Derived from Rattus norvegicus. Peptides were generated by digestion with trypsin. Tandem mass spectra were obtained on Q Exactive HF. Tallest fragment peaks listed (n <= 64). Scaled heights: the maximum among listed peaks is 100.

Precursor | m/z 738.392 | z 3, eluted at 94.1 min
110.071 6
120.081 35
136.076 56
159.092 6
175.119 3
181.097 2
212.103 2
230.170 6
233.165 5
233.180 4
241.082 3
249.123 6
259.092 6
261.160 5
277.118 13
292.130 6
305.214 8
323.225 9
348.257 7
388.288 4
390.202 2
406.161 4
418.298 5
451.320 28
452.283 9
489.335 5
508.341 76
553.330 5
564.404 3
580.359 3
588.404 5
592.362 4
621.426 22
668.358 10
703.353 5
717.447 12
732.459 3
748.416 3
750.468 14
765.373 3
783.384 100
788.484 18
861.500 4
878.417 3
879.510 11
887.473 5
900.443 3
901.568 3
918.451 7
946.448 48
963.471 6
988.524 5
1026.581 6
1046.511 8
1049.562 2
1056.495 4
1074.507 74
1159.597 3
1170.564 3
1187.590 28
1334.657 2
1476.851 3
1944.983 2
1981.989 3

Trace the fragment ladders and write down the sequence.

The precursor ion at m/z 738.392 carries charge 3+, so its neutral mass is 2212.154 Da.

y ladder as read from the C-terminus, with water plus a proton (19.018) as the base:
y1 451.320: +432.302 = K(+304.21)
y2 508.341: +57.021 = G
y3 621.426: +113.085 = L/I
y4 750.468: +129.042 = E
y5 879.510: +129.042 = E
y6 1026.581: +147.071 = F
The whole peptide (MH+) lies 1186.58 above the last y ion, matching a gap, not read here

Stepping through the b ions from the N-terminus, beginning from a proton (1.007):
b1 452.283: +451.276 = F with the terminal +304.21
b2 553.330: +101.047 = T
b3 668.358: +115.028 = D
b4 783.384: +115.026 = D
b5 946.448: +163.064 = Y
b6 1074.507: +128.059 = Q
b7 1187.590: +113.083 = L/I
b8 1334.657: +147.067 = F

Match: (tmtpro)-FTDDYQLFEELGK(tmtpro), calculated mass 2212.155 Da. These steps cannot tell L from I.

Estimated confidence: almost certain, 99%
Peak annotations: 120.081 immonium F, 136.076 immonium Y, 233.165 internal LF-CO, 241.082 internal EE-H2O, 249.123 internal FE-CO, 259.092 internal EE, 261.160 internal LF, 277.118 internal FE, 292.130 internal YQ, 305.214 cleaved tag, 390.202 internal LFE, 406.161 internal FEE, 451.320 y1, 452.283 b1, 508.341 y2, 553.330 b2, 621.426 y3, 668.358 b3, 732.459 y4-H2O, 750.468 y4, 765.373 b4-H2O, 783.384 b4, 861.500 y5-H2O, 879.510 y5, 918.451 a5, 946.448 b5, 1026.581 y6, 1046.511 a6, 1056.495 b6-H2O, 1074.507 b6, 1159.597 a7, 1170.564 b7-NH3, 1187.590 b7, 1334.657 b8